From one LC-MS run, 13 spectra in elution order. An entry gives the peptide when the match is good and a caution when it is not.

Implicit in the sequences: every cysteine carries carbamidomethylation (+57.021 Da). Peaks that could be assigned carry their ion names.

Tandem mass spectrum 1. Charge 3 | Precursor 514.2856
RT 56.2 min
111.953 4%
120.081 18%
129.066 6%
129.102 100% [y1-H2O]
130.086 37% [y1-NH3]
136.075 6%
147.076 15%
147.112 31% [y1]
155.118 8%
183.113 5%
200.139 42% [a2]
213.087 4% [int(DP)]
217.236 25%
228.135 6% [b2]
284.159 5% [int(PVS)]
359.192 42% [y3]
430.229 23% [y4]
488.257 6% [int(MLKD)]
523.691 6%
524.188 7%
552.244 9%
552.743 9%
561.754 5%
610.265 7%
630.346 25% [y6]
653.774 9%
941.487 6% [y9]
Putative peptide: NIMLKDPVSIAPDK
Assignment confidence: 0.90

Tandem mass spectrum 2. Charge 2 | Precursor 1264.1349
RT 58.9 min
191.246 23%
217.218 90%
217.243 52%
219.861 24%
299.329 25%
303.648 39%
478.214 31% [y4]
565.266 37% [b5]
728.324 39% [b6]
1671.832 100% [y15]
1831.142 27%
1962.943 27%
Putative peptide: SAYKDYKPEVTAQVIQLDSEDK
Assignment confidence: 0.60

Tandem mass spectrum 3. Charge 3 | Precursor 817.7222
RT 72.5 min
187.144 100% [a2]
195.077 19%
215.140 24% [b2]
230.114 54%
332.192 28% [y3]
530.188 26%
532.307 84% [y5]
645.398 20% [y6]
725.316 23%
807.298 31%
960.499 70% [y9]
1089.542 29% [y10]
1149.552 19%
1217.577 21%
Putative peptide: TLPDGYNMEVNQESNNISLGQK
Assignment confidence: 0.90

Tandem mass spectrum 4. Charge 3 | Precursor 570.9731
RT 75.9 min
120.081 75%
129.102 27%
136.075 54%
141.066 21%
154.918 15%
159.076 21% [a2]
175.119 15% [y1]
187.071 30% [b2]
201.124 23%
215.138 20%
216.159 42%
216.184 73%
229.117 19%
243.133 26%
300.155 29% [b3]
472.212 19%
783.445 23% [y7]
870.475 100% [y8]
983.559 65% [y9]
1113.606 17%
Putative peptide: ADIDALELSGSTHLLR
Assignment confidence: 0.90

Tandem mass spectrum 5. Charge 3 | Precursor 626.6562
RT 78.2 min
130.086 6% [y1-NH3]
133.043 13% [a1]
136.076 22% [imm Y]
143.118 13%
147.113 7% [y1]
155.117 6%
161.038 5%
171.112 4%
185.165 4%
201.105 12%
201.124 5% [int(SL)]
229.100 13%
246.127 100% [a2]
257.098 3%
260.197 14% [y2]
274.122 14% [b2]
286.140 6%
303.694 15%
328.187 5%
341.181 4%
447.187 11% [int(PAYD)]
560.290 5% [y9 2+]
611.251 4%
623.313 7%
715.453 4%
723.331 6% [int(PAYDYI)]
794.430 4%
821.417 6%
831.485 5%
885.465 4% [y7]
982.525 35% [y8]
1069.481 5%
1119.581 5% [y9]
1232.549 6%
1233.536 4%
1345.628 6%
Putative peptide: CLEGSLVHPAYDYILK
Assignment confidence: 0.90

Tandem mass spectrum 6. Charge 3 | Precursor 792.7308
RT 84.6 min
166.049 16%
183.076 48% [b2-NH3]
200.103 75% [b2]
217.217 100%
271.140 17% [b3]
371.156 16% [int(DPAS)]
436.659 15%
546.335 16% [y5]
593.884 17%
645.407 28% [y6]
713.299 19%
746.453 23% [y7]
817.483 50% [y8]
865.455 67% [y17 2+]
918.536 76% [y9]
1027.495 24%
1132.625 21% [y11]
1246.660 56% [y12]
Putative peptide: AQANFDPASDINDVTATVSGVRK
Assignment confidence: 0.90

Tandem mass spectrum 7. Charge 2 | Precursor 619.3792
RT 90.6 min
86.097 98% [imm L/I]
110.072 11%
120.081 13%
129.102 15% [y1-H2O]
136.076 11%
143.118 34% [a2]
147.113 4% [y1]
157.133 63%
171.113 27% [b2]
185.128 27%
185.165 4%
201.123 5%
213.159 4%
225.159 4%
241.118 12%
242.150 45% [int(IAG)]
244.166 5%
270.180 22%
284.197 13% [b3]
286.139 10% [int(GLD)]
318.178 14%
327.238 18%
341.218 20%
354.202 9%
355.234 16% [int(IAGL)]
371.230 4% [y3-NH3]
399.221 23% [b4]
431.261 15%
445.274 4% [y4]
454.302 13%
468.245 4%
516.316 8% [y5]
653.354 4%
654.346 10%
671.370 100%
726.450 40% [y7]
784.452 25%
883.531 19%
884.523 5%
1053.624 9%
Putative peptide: LGLDIPIAGLQK
Assignment confidence: 0.99

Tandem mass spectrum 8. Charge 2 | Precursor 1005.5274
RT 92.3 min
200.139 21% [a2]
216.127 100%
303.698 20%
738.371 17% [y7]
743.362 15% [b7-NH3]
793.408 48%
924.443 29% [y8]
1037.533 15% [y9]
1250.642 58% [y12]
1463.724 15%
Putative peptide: QVYGVNVGGVIWGTQAAYK
Assignment confidence: 0.60

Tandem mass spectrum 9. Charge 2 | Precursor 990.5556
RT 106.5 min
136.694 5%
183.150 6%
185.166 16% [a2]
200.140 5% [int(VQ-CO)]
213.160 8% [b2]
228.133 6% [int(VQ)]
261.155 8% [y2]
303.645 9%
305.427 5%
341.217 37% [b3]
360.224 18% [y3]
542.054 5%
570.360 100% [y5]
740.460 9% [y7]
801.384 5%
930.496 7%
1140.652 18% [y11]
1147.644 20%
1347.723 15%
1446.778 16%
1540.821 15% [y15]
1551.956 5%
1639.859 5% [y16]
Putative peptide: LVQVGDDISAELGIPIVNK
Assignment confidence: 0.90

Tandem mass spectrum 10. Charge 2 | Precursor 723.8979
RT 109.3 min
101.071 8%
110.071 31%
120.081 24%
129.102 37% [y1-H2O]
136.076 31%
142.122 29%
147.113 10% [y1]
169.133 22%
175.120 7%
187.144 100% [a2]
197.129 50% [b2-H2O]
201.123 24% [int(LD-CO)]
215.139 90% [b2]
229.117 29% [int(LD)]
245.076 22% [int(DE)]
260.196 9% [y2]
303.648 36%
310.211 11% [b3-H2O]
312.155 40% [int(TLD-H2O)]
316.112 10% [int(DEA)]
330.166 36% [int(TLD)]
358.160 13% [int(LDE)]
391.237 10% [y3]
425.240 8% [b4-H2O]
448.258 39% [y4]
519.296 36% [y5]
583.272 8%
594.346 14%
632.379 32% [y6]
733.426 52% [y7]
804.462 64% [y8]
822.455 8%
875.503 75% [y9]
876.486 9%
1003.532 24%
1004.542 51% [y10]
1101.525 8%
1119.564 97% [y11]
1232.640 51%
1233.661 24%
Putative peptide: LTLDEAATLAGMLK
Assignment confidence: 0.99

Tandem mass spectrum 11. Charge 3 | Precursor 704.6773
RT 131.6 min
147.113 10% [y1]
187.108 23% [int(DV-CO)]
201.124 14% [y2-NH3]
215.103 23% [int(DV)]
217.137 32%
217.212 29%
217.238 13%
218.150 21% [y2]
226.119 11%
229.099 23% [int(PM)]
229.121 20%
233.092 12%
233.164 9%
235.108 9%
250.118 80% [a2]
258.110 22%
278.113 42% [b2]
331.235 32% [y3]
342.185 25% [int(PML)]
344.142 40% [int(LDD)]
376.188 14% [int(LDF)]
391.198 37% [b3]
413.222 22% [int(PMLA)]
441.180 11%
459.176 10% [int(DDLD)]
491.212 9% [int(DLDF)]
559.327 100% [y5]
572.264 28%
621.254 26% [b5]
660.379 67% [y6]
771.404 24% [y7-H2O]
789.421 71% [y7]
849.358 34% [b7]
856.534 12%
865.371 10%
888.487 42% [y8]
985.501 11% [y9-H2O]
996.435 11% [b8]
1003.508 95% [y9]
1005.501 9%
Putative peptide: NYLDDLDFIDVETPMLAK
Assignment confidence: 0.99

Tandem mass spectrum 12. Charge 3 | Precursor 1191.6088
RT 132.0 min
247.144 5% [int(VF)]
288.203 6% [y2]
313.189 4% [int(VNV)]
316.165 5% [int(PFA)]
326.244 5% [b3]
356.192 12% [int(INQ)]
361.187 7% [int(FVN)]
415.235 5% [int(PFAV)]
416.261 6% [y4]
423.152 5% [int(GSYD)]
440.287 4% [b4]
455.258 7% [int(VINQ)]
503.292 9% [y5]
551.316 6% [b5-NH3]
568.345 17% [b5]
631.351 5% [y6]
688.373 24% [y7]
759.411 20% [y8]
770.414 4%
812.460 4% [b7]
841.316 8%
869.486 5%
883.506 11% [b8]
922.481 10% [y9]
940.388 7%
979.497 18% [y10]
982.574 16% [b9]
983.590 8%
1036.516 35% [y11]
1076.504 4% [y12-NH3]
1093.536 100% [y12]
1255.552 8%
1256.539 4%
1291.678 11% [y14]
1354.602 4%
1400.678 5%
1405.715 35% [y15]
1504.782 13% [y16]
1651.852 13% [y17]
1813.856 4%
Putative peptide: LVINQPFAVTSTEGSYDVFVNVVGGGYAGQSGAIR
Assignment confidence: 0.99

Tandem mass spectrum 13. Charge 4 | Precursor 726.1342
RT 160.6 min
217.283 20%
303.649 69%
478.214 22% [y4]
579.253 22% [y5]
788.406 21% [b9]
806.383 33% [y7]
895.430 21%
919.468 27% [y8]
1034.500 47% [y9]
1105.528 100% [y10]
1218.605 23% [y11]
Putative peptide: GLGSSSSVIVAGIELANQLADLNLTDSEK
Assignment confidence: 0.90

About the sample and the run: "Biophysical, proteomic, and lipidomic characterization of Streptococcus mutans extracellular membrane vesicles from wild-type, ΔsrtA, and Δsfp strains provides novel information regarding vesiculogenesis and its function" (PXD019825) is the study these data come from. Origin (species): Streptococcus mutans serotype C. The sample: material: cytoplasmic membrane; medium: Terleckyj defined medium; genotype: sfp deletion. The peptides result from digestion with trypsin. Measured on Q Exactive HF.